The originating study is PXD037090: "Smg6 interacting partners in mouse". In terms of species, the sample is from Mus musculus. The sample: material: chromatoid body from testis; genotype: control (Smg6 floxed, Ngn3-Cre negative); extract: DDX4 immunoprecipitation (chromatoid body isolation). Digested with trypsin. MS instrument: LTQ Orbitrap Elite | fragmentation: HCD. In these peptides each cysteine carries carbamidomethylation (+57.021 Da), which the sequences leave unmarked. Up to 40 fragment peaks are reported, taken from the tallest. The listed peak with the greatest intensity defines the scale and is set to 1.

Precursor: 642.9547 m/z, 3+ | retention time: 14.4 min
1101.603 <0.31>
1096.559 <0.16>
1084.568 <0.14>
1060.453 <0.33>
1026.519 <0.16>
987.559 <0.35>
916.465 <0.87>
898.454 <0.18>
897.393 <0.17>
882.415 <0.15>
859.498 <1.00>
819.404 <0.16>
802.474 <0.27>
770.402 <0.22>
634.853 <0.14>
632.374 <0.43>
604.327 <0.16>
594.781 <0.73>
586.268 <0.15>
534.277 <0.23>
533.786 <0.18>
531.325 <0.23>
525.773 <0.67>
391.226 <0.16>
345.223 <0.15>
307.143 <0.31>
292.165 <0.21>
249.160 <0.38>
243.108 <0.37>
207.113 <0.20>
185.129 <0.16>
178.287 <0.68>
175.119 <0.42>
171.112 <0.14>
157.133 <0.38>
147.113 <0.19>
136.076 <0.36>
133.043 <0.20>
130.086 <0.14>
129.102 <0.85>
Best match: YLCTDCPTPSQCVVAR
Posterior probability: 0.90
Lower-ranked matches: none
PTMs: only the fixed ones
Formula: C79H127N23O27S3
Monoisotopic mass: 1925.8434 Da
Precursor error: -0.6 ppm
Intensity explained: 25%
Backbone bonds with an ion: 6 of 15
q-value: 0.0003
Neutral mass: 1925.842 Da
Peaks accounted for: C(cam) immonium (133.043) | Y immonium (136.076) | y1 (175.119) | a2 (249.160) | y3 (345.223) | y5 (604.327) | y7 (819.404) | y15^2 (882.415) | y8-18 (898.454) | y8 (916.465) | y10-18 (1096.559)